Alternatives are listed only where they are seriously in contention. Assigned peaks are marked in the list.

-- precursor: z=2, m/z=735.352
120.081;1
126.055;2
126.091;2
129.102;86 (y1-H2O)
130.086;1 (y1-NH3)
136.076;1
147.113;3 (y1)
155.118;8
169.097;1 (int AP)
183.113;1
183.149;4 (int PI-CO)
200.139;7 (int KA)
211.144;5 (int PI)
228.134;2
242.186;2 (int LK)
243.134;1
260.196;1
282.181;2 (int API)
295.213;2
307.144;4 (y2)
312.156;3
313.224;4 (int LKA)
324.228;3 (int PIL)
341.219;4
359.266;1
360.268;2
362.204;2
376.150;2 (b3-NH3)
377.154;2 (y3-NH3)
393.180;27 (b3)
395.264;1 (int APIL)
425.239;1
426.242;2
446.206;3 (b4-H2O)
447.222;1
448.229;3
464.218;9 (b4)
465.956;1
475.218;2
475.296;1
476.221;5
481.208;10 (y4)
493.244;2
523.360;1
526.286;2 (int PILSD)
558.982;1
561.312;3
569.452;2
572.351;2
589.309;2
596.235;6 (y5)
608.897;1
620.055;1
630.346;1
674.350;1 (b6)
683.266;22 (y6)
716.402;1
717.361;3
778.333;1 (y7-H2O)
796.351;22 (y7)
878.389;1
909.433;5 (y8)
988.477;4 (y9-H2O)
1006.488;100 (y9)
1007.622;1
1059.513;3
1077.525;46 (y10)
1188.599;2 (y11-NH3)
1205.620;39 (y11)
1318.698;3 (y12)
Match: C[+47.9847]LKAPILSDSSC[+57.0215]K (confidence 90%)
Formula: C59H104N16O23S2
Calculated mass: 1468.6902 Da
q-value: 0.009
Precursor neutral mass: 1468.689 Da

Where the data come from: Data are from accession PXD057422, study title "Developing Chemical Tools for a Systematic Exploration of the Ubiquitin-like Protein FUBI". Sample source (organism): Homo sapiens. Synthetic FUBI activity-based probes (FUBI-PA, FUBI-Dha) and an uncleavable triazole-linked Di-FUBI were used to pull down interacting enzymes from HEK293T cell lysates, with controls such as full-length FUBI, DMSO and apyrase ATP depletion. Recorded for this sample: strain: HEK293T; material: cell lysate pulldown; extract: neutravidin affinity pulldown. Enzymatic digestion was performed using trypsin. The experiment used Orbitrap Exploris 480 as its mass spectrometer. Note that fragments of known charge are reported as if singly charged.